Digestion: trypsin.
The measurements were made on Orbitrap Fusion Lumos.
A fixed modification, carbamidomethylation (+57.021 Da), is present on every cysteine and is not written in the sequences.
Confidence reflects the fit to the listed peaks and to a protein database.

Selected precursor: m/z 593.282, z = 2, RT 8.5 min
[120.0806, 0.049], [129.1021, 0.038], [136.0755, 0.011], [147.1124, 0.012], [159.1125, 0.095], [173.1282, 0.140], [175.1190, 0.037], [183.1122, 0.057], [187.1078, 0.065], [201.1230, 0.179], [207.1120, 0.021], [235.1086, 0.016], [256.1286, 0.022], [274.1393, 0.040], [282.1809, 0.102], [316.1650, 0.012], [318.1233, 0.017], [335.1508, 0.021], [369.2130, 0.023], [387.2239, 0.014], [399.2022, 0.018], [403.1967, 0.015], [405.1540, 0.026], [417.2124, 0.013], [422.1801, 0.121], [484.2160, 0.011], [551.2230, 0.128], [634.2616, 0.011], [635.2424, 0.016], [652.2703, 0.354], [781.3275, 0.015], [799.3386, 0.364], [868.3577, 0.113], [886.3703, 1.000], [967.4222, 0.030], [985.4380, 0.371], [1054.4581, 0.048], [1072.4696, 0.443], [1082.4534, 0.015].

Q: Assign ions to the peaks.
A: 175.1190 (y1), 335.1508 (y2), 422.1801 (y3), 551.2230 (y4), 652.2703 (y5), 799.3386 (y6), 886.3703 (y7), 985.4380 (y8), 1072.4696 (y9), 201.1230 (b2), 387.2239 (b4), 318.1233 (y2-NH3), 405.1540 (y3-NH3), 634.2616 (y5-H2O), 635.2424 (y5-NH3), 781.3275 (y6-H2O), 868.3577 (y7-H2O), 967.4222 (y8-H2O), 484.2160 (y8-H2O++), 1054.4581 (y9-H2O), 183.1122 (b2-H2O), 282.1809 (b3-H2O), 369.2130 (b4-H2O), 173.1282 (a2), 159.1125 (internal SV-CO), 187.1078 (internal SV), 207.1120 (internal SF-CO), 235.1086 (internal SF), 256.1286 (internal SVS-H2O), 274.1393 (internal SVS), 120.0806 (immonium F)

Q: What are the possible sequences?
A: ISVSFTESCR
Certainty: near certain, 99%
Alternatives: -